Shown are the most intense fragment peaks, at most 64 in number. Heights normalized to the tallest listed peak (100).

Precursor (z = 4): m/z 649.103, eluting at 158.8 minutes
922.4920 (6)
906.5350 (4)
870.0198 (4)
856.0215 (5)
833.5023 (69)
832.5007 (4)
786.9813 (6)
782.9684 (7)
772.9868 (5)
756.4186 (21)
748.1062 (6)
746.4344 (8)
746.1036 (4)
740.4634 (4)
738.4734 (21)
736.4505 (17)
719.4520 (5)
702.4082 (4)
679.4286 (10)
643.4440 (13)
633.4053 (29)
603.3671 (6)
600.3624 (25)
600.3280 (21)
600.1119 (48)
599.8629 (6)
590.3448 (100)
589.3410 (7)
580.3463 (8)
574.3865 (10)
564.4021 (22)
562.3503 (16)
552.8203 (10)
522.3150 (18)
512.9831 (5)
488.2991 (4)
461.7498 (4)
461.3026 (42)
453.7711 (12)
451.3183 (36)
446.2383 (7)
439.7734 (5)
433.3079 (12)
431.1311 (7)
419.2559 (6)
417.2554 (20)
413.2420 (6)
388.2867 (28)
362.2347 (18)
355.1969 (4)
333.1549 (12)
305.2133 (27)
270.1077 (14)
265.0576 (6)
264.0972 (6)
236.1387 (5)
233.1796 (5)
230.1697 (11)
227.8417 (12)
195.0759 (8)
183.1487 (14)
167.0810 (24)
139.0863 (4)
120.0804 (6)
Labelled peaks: 451.3183 y1+; 564.4021 y2+; 679.4286 y3+; 736.4505 y4+; 833.5023 y5+; 417.2554 y5++; 633.4053 y6++; 738.4734 y8++; 362.2347 b1+; 461.3026 b2+; 590.3448 b3+; 772.9868 y9-H3PO4++; 756.4186 b5-H3PO4+; 433.3079 a2+; 562.3503 a3+; 265.0576 PS[+79.9663] internal; 270.1077 PGD internal; 643.4440 PIK[+304.2071] internal; 702.4082 K[+304.2071]PGD internal; 305.2133 tag ion
Suggested sequence: [+304.2071]-GVEPS[+79.9663]PS[+79.9663]PIK[+304.2071]PGDIK[+304.2071] (prob. 99%)
Formula: C92[13C]21H190N20[15N]6O37P2
Calculated mass: 2592.3787 Da
Protein: Ubiquitin recognition factor in ER-associated degradation protein 1 (UFD1, Q92890)
Residues: 241-255
Protein's organism: Homo sapiens
Neutral mass: 2592.383 Da
Stretches of unproven order: P4-S7, P8-I9

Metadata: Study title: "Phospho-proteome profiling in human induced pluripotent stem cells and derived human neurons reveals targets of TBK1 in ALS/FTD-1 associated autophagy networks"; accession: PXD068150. The sample was taken from Homo sapiens. Experimental condition: method: TMTpro 18-plex, Orbitrap HCD MS2. Protease used: trypsin. Fragmentation = HCD.